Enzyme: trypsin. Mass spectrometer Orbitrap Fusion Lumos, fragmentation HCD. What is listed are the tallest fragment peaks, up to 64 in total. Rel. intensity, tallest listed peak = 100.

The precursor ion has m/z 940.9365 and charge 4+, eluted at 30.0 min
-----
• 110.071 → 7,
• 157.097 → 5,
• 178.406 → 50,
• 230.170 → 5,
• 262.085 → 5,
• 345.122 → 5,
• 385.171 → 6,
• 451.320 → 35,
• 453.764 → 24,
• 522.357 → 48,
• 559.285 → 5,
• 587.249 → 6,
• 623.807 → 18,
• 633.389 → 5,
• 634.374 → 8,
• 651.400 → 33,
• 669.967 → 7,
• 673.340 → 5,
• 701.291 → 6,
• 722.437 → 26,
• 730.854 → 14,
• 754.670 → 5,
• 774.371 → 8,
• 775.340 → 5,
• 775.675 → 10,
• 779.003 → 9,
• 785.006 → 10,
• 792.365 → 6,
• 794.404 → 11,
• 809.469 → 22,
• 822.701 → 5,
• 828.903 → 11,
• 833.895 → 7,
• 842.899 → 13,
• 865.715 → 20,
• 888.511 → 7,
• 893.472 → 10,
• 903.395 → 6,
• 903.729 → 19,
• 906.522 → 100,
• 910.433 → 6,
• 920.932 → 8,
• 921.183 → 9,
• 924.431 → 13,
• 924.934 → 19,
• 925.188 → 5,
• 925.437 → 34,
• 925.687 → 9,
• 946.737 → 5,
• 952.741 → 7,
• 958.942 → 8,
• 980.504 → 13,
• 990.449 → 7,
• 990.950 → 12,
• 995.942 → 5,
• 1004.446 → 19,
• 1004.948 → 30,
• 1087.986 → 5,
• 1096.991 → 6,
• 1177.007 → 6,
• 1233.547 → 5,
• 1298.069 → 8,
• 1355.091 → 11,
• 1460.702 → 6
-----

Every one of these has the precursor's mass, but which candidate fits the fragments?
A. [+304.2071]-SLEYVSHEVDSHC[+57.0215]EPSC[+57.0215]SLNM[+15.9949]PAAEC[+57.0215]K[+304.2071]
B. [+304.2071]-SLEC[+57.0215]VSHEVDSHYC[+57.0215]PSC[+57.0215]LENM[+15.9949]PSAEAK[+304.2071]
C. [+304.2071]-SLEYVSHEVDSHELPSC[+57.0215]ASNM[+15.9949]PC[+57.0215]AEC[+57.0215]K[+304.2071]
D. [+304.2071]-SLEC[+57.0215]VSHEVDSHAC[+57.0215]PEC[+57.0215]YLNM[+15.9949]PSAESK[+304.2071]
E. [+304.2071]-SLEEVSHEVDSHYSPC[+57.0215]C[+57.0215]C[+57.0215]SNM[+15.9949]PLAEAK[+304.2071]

Option B, [+304.2071]-SLEC[+57.0215]VSHEVDSHYC[+57.0215]PSC[+57.0215]LENM[+15.9949]PSAEAK[+304.2071]. Matches among the b and y ions: 3 for A, 23 for B, 2 for C, 12 for D and 5 for E.

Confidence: very high
Annotated peaks: 110.071 immonium H, 262.085 NM[+15.9949] internal, 345.122 C[+57.0215]PS internal, 385.171 PSAE internal, 451.320 y1, 453.764 y6^2+, 522.357 y2, 559.285 b7^2+, 587.249 PSC[+57.0215]LE internal, 623.807 b8^2+, 633.389 y3-H2O, 634.374 b3, 651.400 y3, 669.967 b14^3+, 673.340 b9^2+, 701.291 PSC[+57.0215]LEN internal, 722.437 y4, 730.854 b10^2+, 774.371 b11^2+, 794.404 b4, 809.469 y5, 828.903 y12^2+, 833.895 b12-H2O^2+, 842.899 b12^2+, 888.511 y6-H2O, 893.472 b5, 903.395 b20^3+, 906.522 y6, 924.431 b13^2+, 924.934 parent-CH4SO^4+, 925.188 parent-CH4SO^4+ 13C, 980.504 b6, 1004.446 b14^2+, 1004.948 b14^2+ 13C, 1460.702 b10